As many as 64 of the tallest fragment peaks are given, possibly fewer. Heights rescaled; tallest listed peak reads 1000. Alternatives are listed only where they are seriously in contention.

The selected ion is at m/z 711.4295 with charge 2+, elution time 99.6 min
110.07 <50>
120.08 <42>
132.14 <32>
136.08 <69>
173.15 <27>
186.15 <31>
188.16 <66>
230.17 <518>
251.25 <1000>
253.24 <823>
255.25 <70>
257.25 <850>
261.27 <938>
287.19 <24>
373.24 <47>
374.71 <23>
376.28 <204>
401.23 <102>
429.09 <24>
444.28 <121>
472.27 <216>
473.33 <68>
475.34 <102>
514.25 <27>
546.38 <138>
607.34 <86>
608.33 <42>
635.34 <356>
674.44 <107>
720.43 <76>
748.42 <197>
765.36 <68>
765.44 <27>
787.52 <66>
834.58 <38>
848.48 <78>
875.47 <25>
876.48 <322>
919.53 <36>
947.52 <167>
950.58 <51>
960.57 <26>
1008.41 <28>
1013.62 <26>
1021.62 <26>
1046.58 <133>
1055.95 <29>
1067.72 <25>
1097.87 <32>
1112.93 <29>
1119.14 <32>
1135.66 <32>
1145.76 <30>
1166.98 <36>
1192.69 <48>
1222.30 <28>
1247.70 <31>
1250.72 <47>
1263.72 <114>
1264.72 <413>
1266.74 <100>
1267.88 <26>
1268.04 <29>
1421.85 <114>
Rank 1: [TMT6plex]-GNAYLQAVK[TMT6plex], very high, 99%
Mods: a TMT 6/10/11-plex tag on the N-terminus and a TMT 6/10/11-plex tag on K9
Calculated mass: 1420.8444 Da
Mass error: +0.0 ppm
Matched intensity: 38%
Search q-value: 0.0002
From protein: Intraflagellar transport protein 172 (MGAL_10B023766, A0A8B6CL25)
Protein's organism: Mytilus galloprovincialis
Measured neutral mass: 1420.844 Da
Order not fixed by the main ion series: none
Fragment matches:
136.08  immonium Y
230.17  whole tag
287.19  b1
373.24  a2
376.28  y1
401.23  b2
444.28  a3
472.27  b3
475.34  y2
546.38  y3
607.34  a4
635.34  b4
674.44  y4
720.43  a5
748.42  b5
787.52  y5
848.48  a6
876.48  b6
947.52  b7
950.58  y6
1021.62  y7
1046.58  b8
1135.66  y8
1421.85  prec

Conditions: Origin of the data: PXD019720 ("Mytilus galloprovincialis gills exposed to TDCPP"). The sample is from Mytilus galloprovincialis. Sample details: run type: fraction series; material: gills; mixed conditions: control, solvent control (acetone) and TDCPP 10 µg/L at 7 and 28 days; extract: high pH reversed-phase peptide fraction; fraction: fraction 6. Digestion protease: trypsin. The instrument was LTQ Orbitrap Elite.